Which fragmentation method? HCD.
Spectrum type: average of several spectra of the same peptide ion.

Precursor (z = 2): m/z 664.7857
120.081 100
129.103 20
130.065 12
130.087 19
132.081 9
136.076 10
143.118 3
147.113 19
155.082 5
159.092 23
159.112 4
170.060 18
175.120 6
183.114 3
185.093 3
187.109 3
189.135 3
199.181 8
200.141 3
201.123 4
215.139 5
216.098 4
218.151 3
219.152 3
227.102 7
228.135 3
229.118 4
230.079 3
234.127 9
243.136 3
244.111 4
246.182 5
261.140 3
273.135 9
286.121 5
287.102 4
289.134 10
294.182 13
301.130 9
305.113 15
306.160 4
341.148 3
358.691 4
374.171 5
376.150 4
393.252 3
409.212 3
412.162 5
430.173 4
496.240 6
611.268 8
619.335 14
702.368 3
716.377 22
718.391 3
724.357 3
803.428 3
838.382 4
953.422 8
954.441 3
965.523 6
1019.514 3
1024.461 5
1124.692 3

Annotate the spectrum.
120.081: Imm-F; 129.103: y1-H2O; 130.087: y1-NH3; 147.113: y1; 200.141: NL-CO internal; 201.123: LD-CO internal; 228.135: NL internal; 229.118: LD internal; 230.079: DN internal; 287.102: b2-H2O; 294.182: y2; 305.113: b2; 376.150: b3; 409.212: y3; 496.240: y4; 611.268: y5; 724.357: y6; 953.422: y8; 954.441: y8 isotope; 1024.461: y9

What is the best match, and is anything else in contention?
1. (+27.99)-EFADNLDSDFK	near certain, 99%

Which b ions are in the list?
b2 and b3.

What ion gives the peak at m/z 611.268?
m/z 611.268, ion y5, the last 5 residues (DSDFK), charge 1+.

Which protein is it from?
Small ribosomal subunit protein uS3 (rpsC, P0A7V3), residues 28 to 38.